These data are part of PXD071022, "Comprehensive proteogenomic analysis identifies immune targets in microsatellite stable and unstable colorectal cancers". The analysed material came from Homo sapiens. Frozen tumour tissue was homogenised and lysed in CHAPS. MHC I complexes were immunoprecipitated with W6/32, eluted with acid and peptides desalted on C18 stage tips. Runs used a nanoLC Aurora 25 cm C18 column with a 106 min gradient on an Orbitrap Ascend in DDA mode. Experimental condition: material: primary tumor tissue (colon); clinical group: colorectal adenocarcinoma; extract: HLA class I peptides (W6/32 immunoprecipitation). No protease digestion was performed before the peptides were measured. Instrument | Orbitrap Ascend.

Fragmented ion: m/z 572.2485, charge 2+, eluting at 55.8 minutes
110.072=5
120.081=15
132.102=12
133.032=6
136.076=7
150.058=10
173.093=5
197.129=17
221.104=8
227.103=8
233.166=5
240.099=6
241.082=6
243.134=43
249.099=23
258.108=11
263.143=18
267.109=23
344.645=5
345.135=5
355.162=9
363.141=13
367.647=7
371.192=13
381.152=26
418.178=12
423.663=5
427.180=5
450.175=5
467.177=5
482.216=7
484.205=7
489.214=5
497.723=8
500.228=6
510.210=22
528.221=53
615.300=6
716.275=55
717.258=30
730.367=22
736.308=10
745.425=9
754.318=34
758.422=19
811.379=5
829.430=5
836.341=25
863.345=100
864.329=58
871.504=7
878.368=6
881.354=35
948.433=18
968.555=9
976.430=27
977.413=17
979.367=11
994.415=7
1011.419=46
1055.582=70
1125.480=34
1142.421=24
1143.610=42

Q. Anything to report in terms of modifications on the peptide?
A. No, none to report.

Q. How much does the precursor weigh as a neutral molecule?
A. A neutral mass of 1142.482 Da follows from (m/z − 1.00728) × 2.

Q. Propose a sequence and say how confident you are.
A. QHSDHEFLM
Match confidence: near certain
Also possible: none

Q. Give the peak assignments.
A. 150.06 = y1; 263.14 = y2; 878.37 = y7; 367.65 = b6^2; 881.35 = b7; 497.72 = b8^2; 249.10 = b2-NH3; 450.18 = b4-H2O; 716.28 = b6-H2O; 717.26 = b6-NH3; 863.35 = b7-H2O; 864.33 = b7-NH3; 976.43 = b8-H2O; 977.41 = b8-NH3; 489.21 = b8-NH3^2; 110.07 = imm H; 120.08 = imm F
Probable co-eluting peptide: EHNFPEQEI [z=2] - 132.10 = y1; 267.11 = b2; 381.15 = b3; 528.22 = b4; 615.30 = y5; 754.32 = b6; 1011.42 = b8